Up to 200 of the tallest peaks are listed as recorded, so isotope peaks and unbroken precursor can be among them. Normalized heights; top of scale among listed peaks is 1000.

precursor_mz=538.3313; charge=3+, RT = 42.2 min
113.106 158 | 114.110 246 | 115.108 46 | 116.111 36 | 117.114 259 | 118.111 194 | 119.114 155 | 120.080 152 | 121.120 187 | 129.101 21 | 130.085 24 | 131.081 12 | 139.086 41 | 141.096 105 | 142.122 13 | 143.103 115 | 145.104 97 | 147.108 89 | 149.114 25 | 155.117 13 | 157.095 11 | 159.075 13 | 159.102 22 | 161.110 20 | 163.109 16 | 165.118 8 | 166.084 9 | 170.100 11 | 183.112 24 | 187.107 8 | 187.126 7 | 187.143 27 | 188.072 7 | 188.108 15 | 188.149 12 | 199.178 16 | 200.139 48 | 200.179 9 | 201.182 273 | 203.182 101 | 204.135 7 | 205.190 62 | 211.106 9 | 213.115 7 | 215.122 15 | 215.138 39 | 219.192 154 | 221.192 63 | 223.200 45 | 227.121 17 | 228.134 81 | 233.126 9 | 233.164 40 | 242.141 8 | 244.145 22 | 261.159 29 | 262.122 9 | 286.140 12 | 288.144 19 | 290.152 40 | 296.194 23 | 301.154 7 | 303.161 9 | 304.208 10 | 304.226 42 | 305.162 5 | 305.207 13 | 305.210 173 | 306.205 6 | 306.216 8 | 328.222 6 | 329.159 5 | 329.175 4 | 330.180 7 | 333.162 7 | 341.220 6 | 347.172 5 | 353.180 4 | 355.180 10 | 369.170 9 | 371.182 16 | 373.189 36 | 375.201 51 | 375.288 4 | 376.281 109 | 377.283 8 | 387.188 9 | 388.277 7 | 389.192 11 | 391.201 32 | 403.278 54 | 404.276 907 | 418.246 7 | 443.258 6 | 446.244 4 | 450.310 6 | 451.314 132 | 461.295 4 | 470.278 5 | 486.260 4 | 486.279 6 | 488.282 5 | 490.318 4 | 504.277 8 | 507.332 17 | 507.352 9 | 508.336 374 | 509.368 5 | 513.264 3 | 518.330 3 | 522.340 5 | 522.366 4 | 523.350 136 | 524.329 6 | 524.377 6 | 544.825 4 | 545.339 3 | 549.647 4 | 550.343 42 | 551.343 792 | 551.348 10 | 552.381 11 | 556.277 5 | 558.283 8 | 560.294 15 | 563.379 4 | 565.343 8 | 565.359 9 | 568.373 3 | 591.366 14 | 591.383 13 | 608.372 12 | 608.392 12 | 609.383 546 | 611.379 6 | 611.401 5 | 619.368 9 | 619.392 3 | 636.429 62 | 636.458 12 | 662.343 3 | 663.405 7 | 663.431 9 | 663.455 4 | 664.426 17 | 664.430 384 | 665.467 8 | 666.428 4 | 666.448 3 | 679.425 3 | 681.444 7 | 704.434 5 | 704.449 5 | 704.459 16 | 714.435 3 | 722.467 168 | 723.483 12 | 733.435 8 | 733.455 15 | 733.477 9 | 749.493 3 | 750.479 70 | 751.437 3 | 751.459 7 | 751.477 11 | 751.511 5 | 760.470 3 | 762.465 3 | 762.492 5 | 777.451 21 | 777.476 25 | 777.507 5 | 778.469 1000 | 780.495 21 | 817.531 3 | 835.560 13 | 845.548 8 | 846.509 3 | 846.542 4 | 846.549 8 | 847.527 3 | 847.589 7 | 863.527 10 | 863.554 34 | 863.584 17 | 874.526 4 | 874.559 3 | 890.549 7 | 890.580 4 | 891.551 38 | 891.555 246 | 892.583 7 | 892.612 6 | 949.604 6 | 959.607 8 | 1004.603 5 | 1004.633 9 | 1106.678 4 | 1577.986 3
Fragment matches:
y1 +K(+304.21): 451.31
y2 +G: 508.34
y3 +T: 609.38
y4 +I: 722.47
y5 +I: 835.56
y6 +N: 949.60
b1 +(+304.21)-V: 404.28
b2 +F: 551.34
b3 +L: 664.43
b4 +N: 778.47
b5 +I: 891.56
b6 +I: 1004.63
y3-H2O: 591.37
y3-H2O²⁺: 296.19
y4-H2O: 704.46
y5-H2O: 817.53
b4-H2O: 760.47
b5-NH3: 874.53
a1: 376.28
a2: 523.35
a3: 636.43
a4: 750.48
a5: 863.55
int(TG-CO): 131.08
int(TG): 159.08
int(IT-CO): 187.14
int(LN-CO): 200.14
int(IT): 215.14
int(LN): 228.13
int(FL-CO): 233.16
int(FL): 261.16
int(IIT): 328.22
int(FLN): 375.20
int(FLNI): 488.28
intact tag: 305.21
tag reporter: 113.11
tag reporter: 114.11
tag reporter: 115.11
tag reporter: 116.11
tag reporter: 117.11
tag reporter: 118.11
tag reporter: 119.11
tag reporter: 121.12
intact tag iso1: 306.22
a1 iso1: 377.28
a4 iso1: 751.48
First choice: (+304.21)-VFLNIITGK(+304.21) (0.99)
Modifications: an iTRAQ 8-plex tag on the N-terminus and an iTRAQ 8-plex tag on K9
Precursor error: -28.0 ppm
Matched intensity: 71%
Bonds covered: 8 of 8
Source protein: Lipoxygenase (Ahy_A09g045482, A0A445BMH6)
Location: 761-769
Protein's organism: Arachis hypogaea
Precursor neutral mass: 1611.972 Da

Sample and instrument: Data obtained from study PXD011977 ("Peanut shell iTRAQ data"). Sampled organism(s): Arachis hypogaea. Sample conditions: run type: fraction series; material: shell; extract: high-pH reversed-phase peptide fraction; itraq channels: mixed treatment conditions. Protein cleavage by trypsin. MS/MS acquired on TripleTOF 5600.